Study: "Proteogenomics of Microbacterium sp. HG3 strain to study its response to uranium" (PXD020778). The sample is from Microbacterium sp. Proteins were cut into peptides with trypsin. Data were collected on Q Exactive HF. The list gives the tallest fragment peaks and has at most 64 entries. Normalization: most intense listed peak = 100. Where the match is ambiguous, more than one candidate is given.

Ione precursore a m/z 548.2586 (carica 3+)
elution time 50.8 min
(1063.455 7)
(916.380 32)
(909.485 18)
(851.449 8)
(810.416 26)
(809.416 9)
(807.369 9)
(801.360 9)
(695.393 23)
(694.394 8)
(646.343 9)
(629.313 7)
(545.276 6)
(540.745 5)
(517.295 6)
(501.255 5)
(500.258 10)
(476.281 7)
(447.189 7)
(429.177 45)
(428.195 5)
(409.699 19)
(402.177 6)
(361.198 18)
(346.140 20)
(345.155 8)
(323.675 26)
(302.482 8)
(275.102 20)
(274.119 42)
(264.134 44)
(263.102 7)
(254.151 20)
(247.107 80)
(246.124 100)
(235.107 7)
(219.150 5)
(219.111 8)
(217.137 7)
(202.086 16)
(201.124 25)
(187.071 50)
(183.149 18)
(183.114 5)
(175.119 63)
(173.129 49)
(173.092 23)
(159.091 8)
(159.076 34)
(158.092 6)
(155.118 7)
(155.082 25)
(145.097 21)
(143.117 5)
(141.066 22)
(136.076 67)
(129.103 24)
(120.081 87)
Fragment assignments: 175.119 y1 +R | 361.198 y2 +W | 517.295 y3 +R | 646.343 y4 +E | 323.675 y4++ | 409.699 y6++ +GD | 540.745 y8++ +FD | 158.092 y1-NH3 | 629.313 y4-NH3 | 801.360 y6-NH3 | 1063.455 y8-NH3 | 274.119 b2-H2O | 275.102 b2-NH3 | 345.155 b3-H2O | 346.140 b3-NH3 | 447.189 b4-NH3 | 545.276 b5-H2O | 807.369 b7-H2O | 264.134 a2 | 145.097 AT-CO internal | 155.082 AT-H2O internal | 173.092 AT internal | 173.129 TV-CO internal | 183.114 TV-H2O internal | 201.124 TV internal | 235.107 YA internal | 263.102 FD internal | 120.081 immonium F | 136.076 immonium Y | 159.091 immonium W
Best hit: QYATVFDGDERWR
ID confidence: 99%
Modifications: none; Monoisotopic mass: 1641.7536 Da; Mass error: +0.2 ppm; Matched intensity: 52%; Measured neutral mass: 1641.754 Da